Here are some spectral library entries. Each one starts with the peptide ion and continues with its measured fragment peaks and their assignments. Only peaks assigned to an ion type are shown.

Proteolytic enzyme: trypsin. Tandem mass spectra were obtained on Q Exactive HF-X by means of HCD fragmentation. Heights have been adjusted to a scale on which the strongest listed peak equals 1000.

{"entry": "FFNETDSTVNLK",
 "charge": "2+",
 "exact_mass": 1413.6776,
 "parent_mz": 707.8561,
 "MZ": [102.057, 120.083, 129.104, 130.088, 147.115, 260.200, 267.153, 295.149, 374.245, 473.314, 661.397, 776.428, 877.474, 1006.520, 1120.563],
 "h": [48, 1000, 235, 161, 380, 65, 593, 190, 115, 53, 94, 125, 219, 101, 258],
 "assignment": ["Imm-E", "Imm-F", "y1-H2O", "y1-NH3", "y1", "y2", "a2", "b2", "y3", "y4", "y6", "y7", "y8", "y9", "y10"]}
Estimated probability: 0.99